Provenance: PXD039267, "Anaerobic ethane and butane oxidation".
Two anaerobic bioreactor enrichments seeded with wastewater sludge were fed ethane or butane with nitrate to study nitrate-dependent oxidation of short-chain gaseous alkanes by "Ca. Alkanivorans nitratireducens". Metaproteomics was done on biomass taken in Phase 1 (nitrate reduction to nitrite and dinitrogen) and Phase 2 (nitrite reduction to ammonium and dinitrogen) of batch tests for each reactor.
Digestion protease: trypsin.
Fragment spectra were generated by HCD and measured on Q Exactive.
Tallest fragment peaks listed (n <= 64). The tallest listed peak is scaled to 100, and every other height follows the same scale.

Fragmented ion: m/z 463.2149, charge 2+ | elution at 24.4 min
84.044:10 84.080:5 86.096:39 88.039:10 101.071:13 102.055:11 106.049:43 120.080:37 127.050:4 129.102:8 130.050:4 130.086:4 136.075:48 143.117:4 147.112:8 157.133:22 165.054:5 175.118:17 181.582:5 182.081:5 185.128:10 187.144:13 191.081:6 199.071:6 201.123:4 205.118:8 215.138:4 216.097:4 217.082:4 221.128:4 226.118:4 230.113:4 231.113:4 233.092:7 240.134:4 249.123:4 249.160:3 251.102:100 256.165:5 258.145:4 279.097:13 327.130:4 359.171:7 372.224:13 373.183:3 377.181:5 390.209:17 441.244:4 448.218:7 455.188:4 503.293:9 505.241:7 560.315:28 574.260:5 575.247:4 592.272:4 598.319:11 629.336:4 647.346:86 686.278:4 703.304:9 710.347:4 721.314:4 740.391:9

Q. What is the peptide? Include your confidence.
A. FTQAGSEVS [almost certain]

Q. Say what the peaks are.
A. 106.049 -> y1 | 205.118 -> y2 | 249.123 -> b2 | 377.181 -> b3 | 448.218 -> b4 | 505.241 -> b5 | 592.272 -> b6 | 721.314 -> b7 | 88.039 -> y1-H2O | 231.113 -> b2-H2O | 359.171 -> b3-H2O | 574.260 -> b6-H2O | 575.247 -> b6-NH3 | 703.304 -> b7-H2O | 221.128 -> a2 | 216.097 -> internal AGS | 84.044 -> immonium E-H2O | 101.071 -> immonium Q | 102.055 -> immonium E | 120.080 -> immonium F

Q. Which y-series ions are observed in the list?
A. y1 and y2.

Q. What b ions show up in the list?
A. b2, b3, b4, b5, b6 and b7.

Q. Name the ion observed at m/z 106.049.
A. It is y1 at m/z 106.049: the last residue (S), charge 1+.